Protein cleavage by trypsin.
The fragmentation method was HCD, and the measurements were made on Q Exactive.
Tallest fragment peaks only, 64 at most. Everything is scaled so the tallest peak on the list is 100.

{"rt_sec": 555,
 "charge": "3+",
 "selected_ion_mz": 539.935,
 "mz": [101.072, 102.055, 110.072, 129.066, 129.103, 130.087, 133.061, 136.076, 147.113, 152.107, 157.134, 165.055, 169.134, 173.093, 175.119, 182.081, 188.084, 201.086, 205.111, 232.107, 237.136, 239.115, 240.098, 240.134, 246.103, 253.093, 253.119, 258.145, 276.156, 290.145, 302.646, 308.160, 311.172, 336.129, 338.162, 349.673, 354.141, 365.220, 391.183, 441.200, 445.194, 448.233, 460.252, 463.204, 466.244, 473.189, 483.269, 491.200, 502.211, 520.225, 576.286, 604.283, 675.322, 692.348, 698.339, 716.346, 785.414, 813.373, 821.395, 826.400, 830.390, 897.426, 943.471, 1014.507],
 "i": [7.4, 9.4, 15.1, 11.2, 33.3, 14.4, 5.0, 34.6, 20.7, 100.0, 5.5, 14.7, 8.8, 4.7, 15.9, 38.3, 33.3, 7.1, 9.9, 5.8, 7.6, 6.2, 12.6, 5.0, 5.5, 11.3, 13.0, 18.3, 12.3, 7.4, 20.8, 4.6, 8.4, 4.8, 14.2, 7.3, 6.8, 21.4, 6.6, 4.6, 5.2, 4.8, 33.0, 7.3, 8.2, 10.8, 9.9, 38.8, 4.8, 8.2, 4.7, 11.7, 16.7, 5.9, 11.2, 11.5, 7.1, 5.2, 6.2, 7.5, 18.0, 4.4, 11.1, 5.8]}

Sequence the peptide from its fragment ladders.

Converting the precursor at m/z 539.935 (3+) to neutral mass gives 1616.783 Da.

y ladder as read from the C-terminus, with water plus a proton (19.018) as the base:
y1 147.113: +128.095 = K
y2 276.156: +129.043 = E
y3 391.183: +115.027 = D
y4 520.225: +129.042 = E
y? 716.346: +196.121 = a gap that may be P + V (this step gives no order)
y? 830.390: +114.044 = N
y? 943.471: +113.081 = L/I
y? 1014.507: +71.036 = A
MH+ - last y ion: 603.28 = residues not identified by this step

The b series goes from the N-terminus, and its starting value is a proton (1.007):
b2 253.093: +252.086 = a gap that may be D + H (this step gives no order)
b3 354.141: +101.048 = T
b4 491.200: +137.059 = H
b5 604.283: +113.083 = L/I
b6 675.322: +71.039 = A

From these steps alone: [252.086 Da]THLALN[196.121 Da]EDEK. Leu and Ile weigh the same, so both are written L.

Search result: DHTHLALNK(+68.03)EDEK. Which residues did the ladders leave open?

- DH: calculated 252.086, observed 252.086
- K(+68.03): calculated 196.121, observed 196.121
Its calculated mass is 1616.779 Da, and the precursor gives 1616.783.

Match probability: 99%
Explained peaks: 491.200 -> b4, 129.103 -> y1-H2O, 302.646 -> b5++, 147.113 -> y1, 258.145 -> y2-H2O, 830.390 -> y6, 675.322 -> b6, 110.072 -> imm H, 130.087 -> y1-NH3, 338.162 -> b6++, 276.156 -> y2, 604.283 -> b5, 716.346 -> y5, 253.093 -> b2, 698.339 -> y5-H2O, 943.471 -> y7, 473.189 -> b4-H2O, 102.055 -> imm E, 520.225 -> y4, 463.204 -> a4, 349.673 -> y5-H2O++, 354.141 -> b3, 391.183 -> y3, 1014.507 -> y8, 246.103 -> b4++, 502.211 -> y4-H2O, 336.129 -> b3-H2O, 576.286 -> a5, 441.200 -> int K(+68.03)ED